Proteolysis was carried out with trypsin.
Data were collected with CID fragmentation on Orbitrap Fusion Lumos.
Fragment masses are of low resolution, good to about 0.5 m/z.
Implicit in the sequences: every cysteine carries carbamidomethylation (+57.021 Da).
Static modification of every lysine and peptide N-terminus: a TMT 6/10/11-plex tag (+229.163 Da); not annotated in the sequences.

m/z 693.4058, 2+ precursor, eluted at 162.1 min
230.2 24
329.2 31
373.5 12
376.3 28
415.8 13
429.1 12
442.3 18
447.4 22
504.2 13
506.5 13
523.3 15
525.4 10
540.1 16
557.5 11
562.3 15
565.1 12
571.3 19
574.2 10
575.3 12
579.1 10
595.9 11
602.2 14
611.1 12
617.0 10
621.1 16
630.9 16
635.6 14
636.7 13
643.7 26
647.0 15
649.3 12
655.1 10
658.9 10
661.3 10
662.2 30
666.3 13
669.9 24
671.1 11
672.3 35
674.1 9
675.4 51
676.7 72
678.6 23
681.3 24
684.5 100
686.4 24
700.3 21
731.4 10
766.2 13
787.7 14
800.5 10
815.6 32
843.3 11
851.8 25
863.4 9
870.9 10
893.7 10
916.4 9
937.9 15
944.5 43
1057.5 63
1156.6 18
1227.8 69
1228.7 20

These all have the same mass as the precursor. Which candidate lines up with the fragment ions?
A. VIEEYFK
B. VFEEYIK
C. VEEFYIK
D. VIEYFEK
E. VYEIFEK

VIEEYFK, option A.

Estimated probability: 99%
Assigned peaks: 329.2 b1+ | 376.3 y1+ | 442.3 b2+ | 523.3 y2+ | 571.3 b3+ | 684.5 precursor-H2O++ | 686.4 y3+ | 700.3 b4+ | 815.6 y4+ | 863.4 b5+ | 944.5 y5+ | 1057.5 y6+